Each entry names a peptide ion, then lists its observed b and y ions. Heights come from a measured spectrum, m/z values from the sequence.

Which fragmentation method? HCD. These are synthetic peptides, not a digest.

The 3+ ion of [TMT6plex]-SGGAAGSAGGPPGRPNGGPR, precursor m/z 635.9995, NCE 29
175.119/17 y1,
272.172/6 y2,
317.202/15 b1,
386.215/10 y4,
431.245/8 b3,
502.282/19 b4,
502.773/17 y10^2,
531.284/10 y11^2,
573.319/17 b5,
595.313/6 y13^2,
597.310/46 y6,
655.344/42 b14^2,
667.340/6 y15^2,
702.858/13 y16^2,
717.373/35 b7,
738.377/8 y17^2,
760.892/12 b16^2,
766.887/13 y18^2,
788.410/29 b8,
789.403/12 b17^2,
795.398/42 y19^2,
817.913/21 b18^2,
845.431/27 b9,
866.440/42 b19^2,
902.453/100 b10

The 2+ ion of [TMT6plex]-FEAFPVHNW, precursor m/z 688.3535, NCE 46
205.097/2 y1,
319.140/2 y2,
377.239/18 b1,
456.199/1 y3,
506.281/79 b2,
577.318/100 b3,
724.387/63 b4,
821.440/8 b5,
920.508/3 b6

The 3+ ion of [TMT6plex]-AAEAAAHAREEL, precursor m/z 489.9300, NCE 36
132.102/9 y1,
301.207/8 b1,
372.244/22 b2,
377.696/68 y6^2,
413.214/13 y7^2,
426.232/9 b7^2,
448.733/5 y8^2,
461.751/3 b8^2,
484.251/9 y9^2,
501.287/77 b3,
539.801/3 b9^2,
546.288/13 y4,
572.324/100 b4,
604.323/2 b10^2,
617.325/77 y5,
643.361/80 b5,
668.844/9 b11^2,
714.398/47 b6,
754.384/53 y6,
825.421/26 y7,
896.458/9 y8,
967.496/3 y9

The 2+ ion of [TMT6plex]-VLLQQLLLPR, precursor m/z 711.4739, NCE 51
175.119/44 y1,
272.172/38 y2,
329.239/80 b1,
385.256/6 y3,
442.323/100 b2,
498.340/6 y4,
555.407/77 b3,
611.424/4 y5,
683.465/57 b4,
739.482/5 y6,
811.524/31 b5,
867.541/2 y7,
924.608/3 b6,
980.625/3 y8,
1093.709/3 y9

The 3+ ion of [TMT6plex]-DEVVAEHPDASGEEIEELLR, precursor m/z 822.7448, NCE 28
175.119/7 y1,
288.203/2 y2,
345.197/2 b1,
401.287/6 y3,
474.240/5 b2,
505.261/100 b7^2,
530.330/9 y4,
553.788/5 b8^2,
573.308/11 b3,
611.301/35 b9^2,
646.820/21 b10^2,
659.372/8 y5,
672.377/19 b4,
690.336/14 b11^2,
729.360/73 y13^2,
743.414/24 b5,
772.456/7 y6,
783.368/9 b13^2,
797.889/19 y14^2,
847.889/14 b14^2,
872.456/99 b6,
901.499/11 y7,
904.431/4 b15^2,
968.952/8 b16^2,
996.997/3 y18^2,
1009.515/38 b7,
1030.542/6 y8,
1033.474/11 b17^2,
1087.563/19 y9,
1090.016/4 b18^2,
1174.595/20 y10,
1245.632/18 y11,
1360.659/13 y12,
1457.712/55 y13

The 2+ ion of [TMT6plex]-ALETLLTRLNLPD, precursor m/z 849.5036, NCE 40
231.098/70 y2,
301.207/100 b1,
344.182/17 y3,
414.291/32 b2,
543.334/53 b3,
564.353/18 b8^2,
620.895/7 b9^2,
644.382/50 b4,
677.916/27 b10^2,
727.410/6 y6,
734.458/7 b11^2,
757.466/63 b5,
828.457/7 y7,
870.550/33 b6,
941.541/9 y8,
971.597/11 b7,
1054.625/12 y9,
1155.673/17 y10,
1397.800/14 y12